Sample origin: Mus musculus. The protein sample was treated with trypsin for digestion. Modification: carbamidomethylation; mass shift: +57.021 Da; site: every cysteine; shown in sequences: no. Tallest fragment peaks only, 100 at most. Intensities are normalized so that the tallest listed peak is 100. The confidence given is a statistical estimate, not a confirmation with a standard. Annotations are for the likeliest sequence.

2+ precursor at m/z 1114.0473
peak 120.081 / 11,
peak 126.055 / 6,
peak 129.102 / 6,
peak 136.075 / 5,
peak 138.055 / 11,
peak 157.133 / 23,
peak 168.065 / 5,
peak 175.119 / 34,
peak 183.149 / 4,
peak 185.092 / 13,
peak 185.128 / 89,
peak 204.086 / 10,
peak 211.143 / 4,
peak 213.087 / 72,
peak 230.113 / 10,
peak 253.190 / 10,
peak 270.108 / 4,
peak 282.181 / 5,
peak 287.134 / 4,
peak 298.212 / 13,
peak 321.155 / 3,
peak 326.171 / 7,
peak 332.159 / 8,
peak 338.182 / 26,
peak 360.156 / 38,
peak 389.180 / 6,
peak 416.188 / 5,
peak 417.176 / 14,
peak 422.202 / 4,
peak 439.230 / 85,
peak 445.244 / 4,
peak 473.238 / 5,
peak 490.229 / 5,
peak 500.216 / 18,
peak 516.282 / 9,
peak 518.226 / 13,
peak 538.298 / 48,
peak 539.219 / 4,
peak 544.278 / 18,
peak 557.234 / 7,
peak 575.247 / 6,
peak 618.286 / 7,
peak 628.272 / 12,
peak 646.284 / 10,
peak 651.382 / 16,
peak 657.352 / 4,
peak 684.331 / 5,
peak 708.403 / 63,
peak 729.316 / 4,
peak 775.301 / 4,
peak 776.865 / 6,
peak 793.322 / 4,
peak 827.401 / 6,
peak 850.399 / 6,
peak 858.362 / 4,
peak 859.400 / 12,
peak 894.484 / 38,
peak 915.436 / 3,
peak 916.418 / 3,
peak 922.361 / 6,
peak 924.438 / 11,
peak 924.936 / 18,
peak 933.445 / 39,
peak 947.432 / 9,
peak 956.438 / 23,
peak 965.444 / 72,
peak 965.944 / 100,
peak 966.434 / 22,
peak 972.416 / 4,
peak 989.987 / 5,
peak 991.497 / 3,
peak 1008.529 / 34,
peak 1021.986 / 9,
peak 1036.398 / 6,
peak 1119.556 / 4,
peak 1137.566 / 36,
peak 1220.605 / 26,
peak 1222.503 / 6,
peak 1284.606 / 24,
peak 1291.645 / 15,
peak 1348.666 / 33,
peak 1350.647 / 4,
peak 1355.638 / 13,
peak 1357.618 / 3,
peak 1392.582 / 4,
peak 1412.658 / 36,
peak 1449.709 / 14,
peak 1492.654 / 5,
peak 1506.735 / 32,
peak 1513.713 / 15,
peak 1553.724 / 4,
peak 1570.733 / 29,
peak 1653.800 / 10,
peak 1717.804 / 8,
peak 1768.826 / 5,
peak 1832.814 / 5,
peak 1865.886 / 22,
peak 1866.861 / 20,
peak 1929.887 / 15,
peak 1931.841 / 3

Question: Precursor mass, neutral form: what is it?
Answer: 2226.080 Da, obtained as 2 × (m/z − 1.00728).

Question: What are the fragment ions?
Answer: 175.119 -> y1, 338.182 -> y2, 439.230 -> y3, 538.298 -> y4, 651.382 -> y5, 708.403 -> y6, 894.484 -> y7, 1008.529 -> y8, 1137.566 -> y9, 1284.606 -> y10, 1355.638 -> y11, 1412.658 -> y12, 1513.713 -> y13, 1570.733 -> y14, 1717.804 -> y15, 859.400 -> y15(2+), 1832.814 -> y16, 1929.887 -> y17, 965.444 -> y17(2+), 1021.986 -> y18(2+), 185.128 -> b2, 298.212 -> b3, 321.155 -> y2-NH3, 422.202 -> y3-NH3, 991.497 -> y8-NH3, 1119.556 -> y9-H2O, 1220.605 -> y10-CH4SO, 1291.645 -> y11-CH4SO, 1348.666 -> y12-CH4SO, 1449.709 -> y13-CH4SO, 1506.735 -> y14-CH4SO, 776.865 -> y14-H2O(2+), 1653.800 -> y15-CH4SO, 827.401 -> y15-CH4SO(2+), 850.399 -> y15-H2O(2+), 1768.826 -> y16-CH4SO, 1865.886 -> y17-CH4SO, 933.445 -> y17-CH4SO(2+), 956.438 -> y17-H2O(2+), 989.987 -> y18-CH4SO(2+), 157.133 -> a2, 183.149 -> int(IP-CO), 185.092 -> int(PD-CO), 211.143 -> int(IP), 213.087 -> int(PD), 230.113 -> int(TGA), 282.181 -> int(AIP), 287.134 -> int(GTGA), 326.171 -> int(IPD), 360.156 -> int(PDF), 417.176 -> int(PDFG), 473.238 -> int(IPDF), 518.226 -> int(PDFGT), 575.247 -> int(PDFGTG), 120.081 -> imm(F), 136.075 -> imm(Y), 965.944 -> y17(2+) M+1

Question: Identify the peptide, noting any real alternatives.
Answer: IAIPDFGTGAM(+15.99)ENWGLVTYR (0.99)